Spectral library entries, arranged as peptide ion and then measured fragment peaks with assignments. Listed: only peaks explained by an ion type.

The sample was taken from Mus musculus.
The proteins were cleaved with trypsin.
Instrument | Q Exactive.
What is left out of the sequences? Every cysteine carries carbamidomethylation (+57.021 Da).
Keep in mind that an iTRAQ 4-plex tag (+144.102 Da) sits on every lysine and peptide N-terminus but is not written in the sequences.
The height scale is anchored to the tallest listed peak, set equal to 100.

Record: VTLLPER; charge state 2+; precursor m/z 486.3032
- 112.087=3 imm(R-NH3)
- 145.108=27 intact tag
- 157.108=2 y1-H2O
- 158.092=5 y1-NH3
- 175.119=59 y1
- 187.144=3 internal-TL-CO
- 199.108=4 internal-PE-CO
- 211.144=2 internal-LP
- 215.139=4 internal-TL
- 216.181=11 a1
- 227.103=11 internal-PE
- 244.177=11 b1
- 287.135=4 y2-NH3
- 327.215=4 b2-H2O
- 345.225=13 b2
- 383.204=2 y3-H2O
- 384.187=55 y3-NH3
- 401.214=32 y3
- 430.315=10 a3
- 440.298=6 b3-H2O
- 458.310=32 b3
- 477.299=6 parent-H2O^2
- 497.271=7 y4-NH3
- 514.298=20 y4
- 543.400=3 a4
- 571.394=14 b4
- 627.382=21 y5
- 710.420=3 y6-H2O
- 728.430=100 y6
Chance of being right: 0.98

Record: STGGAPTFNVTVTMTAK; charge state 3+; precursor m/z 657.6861
- 120.081=67 imm(F)
- 145.108=33 intact tag
- 169.097=6 internal-AP
- 171.113=7 internal-PT-CO
- 173.129=11 internal-VT-CO
- 181.097=6 internal-PT-H2O
- 199.108=7 internal-PT
- 201.123=21 internal-VT
- 232.141=7 b1
- 262.119=12 internal-FN
- 291.215=100 y1
- 362.252=31 y2
- 445.287=7 y3-H2O
- 447.231=22 b4
- 460.218=11 internal-PTFN
- 463.300=37 y3
- 489.279=10 y8-NH3^2
- 490.276=18 a5
- 518.269=88 b5
- 594.341=21 y4
- 695.388=40 y5
- 698.359=31 b7-H2O
- 716.370=28 b7
- 794.457=13 y6
- 845.431=6 b8-H2O
- 863.444=10 b8
- 895.505=17 y7
- 977.480=22 b9
Chance of being right: 0.99

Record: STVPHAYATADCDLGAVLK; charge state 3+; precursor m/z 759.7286
- 110.071=34 imm(H)
- 133.043=4 imm(C(cam))
- 136.076=10 imm(Y)
- 145.108=11 intact tag
- 173.092=4 internal-AT
- 207.113=6 internal-AY-CO
- 207.124=9 internal-PH-CO
- 228.134=5 internal-GAV
- 232.141=4 b1
- 235.107=6 internal-AY
- 235.119=17 internal-PH
- 276.065=9 internal-DC
- 288.119=3 internal-TAD
- 291.215=67 y1
- 306.158=6 internal-PHA
- 315.179=4 b2-H2O
- 333.189=17 b2
- 333.688=100 b5^2
- 369.207=67 b6^2
- 391.092=7 internal-DCD
- 404.264=11 a3
- 404.299=58 y2
- 414.247=8 b3-H2O
- 432.258=61 b3
- 450.739=22 b7^2
- 469.219=5 internal-PHAY
- 486.257=14 b8^2
- 503.368=22 y3
- 527.776=17 b9-H2O^2
- 529.311=21 b4
- 536.782=3 b9^2
- 540.257=4 internal-PHAYA
- 574.405=12 y4
- 629.813=6 b11^2
- 631.427=34 y5
- 638.375=5 a5
- 666.371=14 b5
- 709.414=4 a6
- 737.407=10 b6
- 744.512=15 y6
- 767.342=8 b13^2
- 859.537=5 y7
- 900.473=5 b7
- 1019.571=5 y8
- 1134.598=4 y9
Chance of being right: 0.99

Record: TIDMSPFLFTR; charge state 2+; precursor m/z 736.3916
- 120.081=31 imm(F)
- 145.108=44 intact tag
- 158.092=12 y1-NH3
- 175.119=73 y1
- 217.133=14 internal-PF-CO
- 218.161=46 a1
- 245.128=30 internal-PF
- 246.157=52 b1
- 276.166=12 y2
- 332.160=7 internal-SPF
- 358.212=23 internal-PFL
- 359.239=18 b2
- 406.208=12 y3-NH3
- 423.235=12 y3
- 474.267=98 b3
- 505.281=8 internal-PFLF
- 536.319=8 y4
- 666.358=9 y5-NH3
- 674.325=19 b5-H2O
- 692.336=21 b5
- 763.415=12 y6-NH3
- 780.441=51 y6
- 867.472=39 y7
- 936.464=10 b7
- 998.512=100 y8
- 1113.539=51 y9
- 1226.623=45 y10
Chance of being right: 0.99

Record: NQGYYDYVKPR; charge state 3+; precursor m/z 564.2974
- 136.076=100 imm(Y)
- 145.108=24 intact tag
- 158.092=9 y1-NH3
- 175.119=40 y1
- 255.145=9 y2-NH3
- 259.152=15 b1
- 272.171=29 y2
- 279.097=5 internal-YD
- 322.222=9 y4^2
- 370.256=6 internal-KP
- 387.210=8 b2
- 403.754=75 y5^2
- 444.232=23 b3
- 461.267=6 y6^2
- 527.340=6 y3-NH3
- 535.337=7 internal-YVK
- 542.799=8 y7^2
- 544.369=22 y3
- 558.624=4 parent-NH3^3
- 579.301=20 a4
- 607.296=26 b4
- 643.438=25 y4
- 650.360=5 internal-DYVK
- 652.841=5 y9^2
- 708.360=7 y10-NH3^2
- 770.357=4 b5
- 806.502=30 y5
- 885.386=26 b6
- 921.528=30 y6
- 1084.591=19 y7
- 1247.651=5 y8
- 1304.676=15 y9
Chance of being right: 0.99

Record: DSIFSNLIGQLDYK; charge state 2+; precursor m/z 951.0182
- 120.081=2 imm(F)
- 136.076=3 imm(Y)
- 145.109=8 intact tag
- 186.087=5 internal-GQ
- 200.139=2 internal-NL-CO
- 202.082=4 internal-SN
- 228.134=2 internal-NL
- 260.136=22 b1
- 291.214=38 y1
- 299.171=4 internal-IGQ
- 315.166=5 internal-SNL
- 319.173=8 a2
- 329.158=8 b2-H2O
- 347.168=50 b2
- 349.151=4 internal-FSN
- 414.199=2 internal-GQLD
- 432.257=36 a3
- 442.242=15 b3-H2O
- 454.278=100 y2
- 460.252=43 b3
- 462.233=4 internal-IFSN
- 569.305=17 y3
- 579.327=9 a4
- 607.321=19 b4
- 666.360=1 a5
- 676.343=11 b5-H2O
- 682.389=10 y4
- 694.354=7 b5
- 780.399=4 a6
- 790.385=12 b6-H2O
- 793.425=3 y5-NH3
- 808.397=22 b6
- 810.449=2 y5
- 849.461=2 y6-H2O
- 850.450=2 y6-NH3
- 867.469=24 y6
- 893.487=3 a7
- 903.472=2 b7-H2O
- 921.480=13 b7
- 980.553=10 y7
- 1034.566=2 b8
- 1093.640=3 y8
- 1207.677=2 y9
- 1294.714=3 y10
- 1441.786=2 y11
Chance of being right: 0.99